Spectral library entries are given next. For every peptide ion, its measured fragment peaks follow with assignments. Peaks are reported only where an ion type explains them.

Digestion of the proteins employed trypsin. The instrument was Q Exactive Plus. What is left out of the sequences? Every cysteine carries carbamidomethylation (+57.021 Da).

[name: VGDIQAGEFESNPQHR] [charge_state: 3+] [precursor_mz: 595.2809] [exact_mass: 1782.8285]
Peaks
120.080 [25] "imm F"
129.102 [9] "a2"
157.097 [23] "b2"
175.118 [28] "y1"
258.109 [5] "internal AGE"
269.150 [6] "y4 2+"
272.124 [88] "b3"
286.139 [9] "internal GDI"
312.177 [22] "y2"
507.742 [7] "y8 2+"
537.291 [100] "y4"
636.291 [33] "y11 2+"
651.331 [18] "y5"
691.317 [23] "y12-H2O 2+"
691.814 [40] "y12-NH3 2+"
700.324 [6] "y12 2+"
738.363 [55] "y6"
867.404 [32] "y7"
1014.481 [30] "y8"
1200.545 [40] "y10"
1271.576 [20] "y11"
END
Estimated confidence: 0.99